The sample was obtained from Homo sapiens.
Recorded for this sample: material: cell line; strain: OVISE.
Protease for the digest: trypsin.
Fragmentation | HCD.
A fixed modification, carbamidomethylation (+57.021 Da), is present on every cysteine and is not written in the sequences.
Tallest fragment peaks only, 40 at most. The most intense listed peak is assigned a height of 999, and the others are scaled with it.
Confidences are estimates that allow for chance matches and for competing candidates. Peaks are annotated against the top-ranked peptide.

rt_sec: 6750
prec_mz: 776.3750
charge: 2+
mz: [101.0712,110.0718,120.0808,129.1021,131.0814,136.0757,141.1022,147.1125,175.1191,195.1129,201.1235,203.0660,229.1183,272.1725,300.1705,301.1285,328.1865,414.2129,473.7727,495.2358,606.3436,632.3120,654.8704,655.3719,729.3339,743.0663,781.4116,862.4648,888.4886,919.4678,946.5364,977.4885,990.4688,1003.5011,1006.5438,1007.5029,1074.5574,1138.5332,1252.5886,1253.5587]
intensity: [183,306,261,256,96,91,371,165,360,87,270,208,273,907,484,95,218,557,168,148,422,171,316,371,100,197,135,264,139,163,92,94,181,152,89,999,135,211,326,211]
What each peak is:
175.12	y1 +R
781.41	y7
1007.50	y9 +PE
1138.53	y10 +M
1252.59	y11 +N
300.17	b2 +LW
414.21	b3 +N
990.47	y9-NH3
272.17	a2
301.13	int(WN)
110.07	immonium H
Proposed peptide: LWNMPENNGLHAR
P(correct): 0.90
Modified residues: none; Error: -3.7 ppm; Matched intensity: 44%; Bonds covered: 5 of 12; Protein's organism: Homo sapiens